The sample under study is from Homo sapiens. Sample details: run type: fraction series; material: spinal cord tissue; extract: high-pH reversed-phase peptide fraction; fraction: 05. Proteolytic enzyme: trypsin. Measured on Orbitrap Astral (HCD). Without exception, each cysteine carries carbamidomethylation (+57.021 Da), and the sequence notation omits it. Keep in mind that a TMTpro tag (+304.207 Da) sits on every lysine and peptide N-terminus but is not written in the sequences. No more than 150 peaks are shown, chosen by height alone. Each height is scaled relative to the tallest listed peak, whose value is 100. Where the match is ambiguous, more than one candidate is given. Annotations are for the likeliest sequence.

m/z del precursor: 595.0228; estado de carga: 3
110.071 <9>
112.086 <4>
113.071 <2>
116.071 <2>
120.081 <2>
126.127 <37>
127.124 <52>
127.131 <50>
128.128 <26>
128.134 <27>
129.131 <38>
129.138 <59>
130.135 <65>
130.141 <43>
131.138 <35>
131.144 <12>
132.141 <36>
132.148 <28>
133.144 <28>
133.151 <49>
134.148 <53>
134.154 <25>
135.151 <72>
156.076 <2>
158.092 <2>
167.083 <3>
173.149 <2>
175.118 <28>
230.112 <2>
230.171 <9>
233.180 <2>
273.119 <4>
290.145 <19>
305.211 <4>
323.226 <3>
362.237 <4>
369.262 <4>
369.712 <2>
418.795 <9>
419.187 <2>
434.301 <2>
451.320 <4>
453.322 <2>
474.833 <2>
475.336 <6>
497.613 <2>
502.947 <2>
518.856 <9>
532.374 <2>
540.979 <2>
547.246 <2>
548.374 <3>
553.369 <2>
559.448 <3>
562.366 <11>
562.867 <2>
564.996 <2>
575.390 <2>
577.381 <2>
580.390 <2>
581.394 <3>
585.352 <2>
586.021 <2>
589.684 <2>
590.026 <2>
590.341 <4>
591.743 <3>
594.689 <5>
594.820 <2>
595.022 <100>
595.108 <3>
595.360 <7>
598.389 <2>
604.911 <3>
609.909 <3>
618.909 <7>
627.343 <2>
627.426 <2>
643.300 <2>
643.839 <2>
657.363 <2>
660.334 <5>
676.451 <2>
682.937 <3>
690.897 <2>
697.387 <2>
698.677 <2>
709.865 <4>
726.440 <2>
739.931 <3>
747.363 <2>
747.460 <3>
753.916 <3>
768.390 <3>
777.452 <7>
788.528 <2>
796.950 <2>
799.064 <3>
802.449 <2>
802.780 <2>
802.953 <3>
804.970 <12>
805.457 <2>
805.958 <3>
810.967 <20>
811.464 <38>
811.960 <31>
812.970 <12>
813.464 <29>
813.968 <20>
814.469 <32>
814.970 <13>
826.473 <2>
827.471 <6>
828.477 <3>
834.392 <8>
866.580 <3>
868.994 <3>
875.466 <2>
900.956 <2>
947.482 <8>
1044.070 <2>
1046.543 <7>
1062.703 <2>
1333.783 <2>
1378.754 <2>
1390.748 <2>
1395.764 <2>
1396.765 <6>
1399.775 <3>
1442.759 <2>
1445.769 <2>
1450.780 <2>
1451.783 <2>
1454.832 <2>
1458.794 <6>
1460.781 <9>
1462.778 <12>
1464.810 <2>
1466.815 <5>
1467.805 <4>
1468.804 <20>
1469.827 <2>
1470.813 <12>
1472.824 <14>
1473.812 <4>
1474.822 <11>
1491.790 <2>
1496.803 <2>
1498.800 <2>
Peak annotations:
112.09,immonium R-NH3
126.13,reporter
127.12,reporter
127.13,reporter
128.13,reporter
128.13,reporter
129.13,reporter
129.14,reporter
130.14,reporter
130.14,reporter
131.14,reporter
131.14,reporter
132.14,reporter
132.15,reporter
133.14,reporter
133.15,reporter
134.15,reporter
134.15,reporter
135.15,reporter
158.09,y1-NH3
175.12,y1
273.12,y2-NH3
290.15,y2
305.21,cleaved tag
369.26,b1++
418.80,b2++
419.19,y3
475.34,b3++
518.86,b4++
547.25,y4
562.37,b5++
562.87,b5++ 13C
595.02,precursor+++
595.36,precursor+++ 13C
609.91,b6-H2O++
618.91,b6++
643.30,y5-NH3
660.33,y5
682.94,b7++
747.36,y6
747.46,b8++
804.97,b9++
834.39,y7
947.48,y8
1046.54,y9
Candidates:
#1 KVISSLQEDR	0.99
Chemical formula: C65[13C]14H137N17[15N]4O24; Precursor error: -1.7 ppm; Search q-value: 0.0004; Measured neutral mass: 1782.047 Da; Order not shown by the fragments: none